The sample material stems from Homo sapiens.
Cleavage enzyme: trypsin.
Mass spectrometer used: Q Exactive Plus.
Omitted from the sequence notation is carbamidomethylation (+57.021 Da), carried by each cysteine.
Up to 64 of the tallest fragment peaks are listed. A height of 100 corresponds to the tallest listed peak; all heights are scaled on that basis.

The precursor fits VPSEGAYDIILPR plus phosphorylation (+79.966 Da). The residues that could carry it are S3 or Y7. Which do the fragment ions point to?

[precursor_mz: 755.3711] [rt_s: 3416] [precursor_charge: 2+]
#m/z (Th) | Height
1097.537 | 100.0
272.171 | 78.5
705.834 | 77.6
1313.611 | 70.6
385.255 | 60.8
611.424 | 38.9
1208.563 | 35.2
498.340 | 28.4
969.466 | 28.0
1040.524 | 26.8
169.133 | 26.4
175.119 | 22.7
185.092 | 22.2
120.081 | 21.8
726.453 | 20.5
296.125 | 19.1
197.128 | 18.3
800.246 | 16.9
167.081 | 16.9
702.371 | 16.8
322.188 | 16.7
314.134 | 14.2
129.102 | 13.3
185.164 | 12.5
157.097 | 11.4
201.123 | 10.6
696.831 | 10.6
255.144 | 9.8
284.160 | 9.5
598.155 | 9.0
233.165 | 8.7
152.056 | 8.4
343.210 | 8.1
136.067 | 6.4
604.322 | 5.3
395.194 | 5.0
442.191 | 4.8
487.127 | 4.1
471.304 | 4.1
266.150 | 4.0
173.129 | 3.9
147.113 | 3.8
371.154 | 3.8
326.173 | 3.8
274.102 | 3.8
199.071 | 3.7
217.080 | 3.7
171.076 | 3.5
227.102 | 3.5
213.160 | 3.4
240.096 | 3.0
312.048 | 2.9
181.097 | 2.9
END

Evidence: b3 at 284.160, y8 at 1040.524 and y9 at 1097.537. Fits Y7. Does not fit S3. So it is Y7: VPSEGAY(+79.97)DIILPR.

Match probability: 99%
Explained peaks: 157.097 int. PS-28; 167.081 int. PS-18; 169.133 a2; 175.119 y1; 185.092 int. PS; 197.128 b2; 199.071 int. SE-18; 217.080 int. SE; 255.144 y2-17; 266.150 b3-18; 272.171 y2; 274.102 int. SEG; 284.160 b3; 296.125 int. PSE-18; 314.134 int. PSE; 371.154 int. PSEG; 385.255 y3; 395.194 b4-18; 442.191 int. PSEGA; 498.340 y4; 611.424 y5; 696.831 y12-18^2; 705.834 y12^2; 726.453 y6; 1040.524 y8; 1097.537 y9; 1208.563 y10-18; 1313.611 y11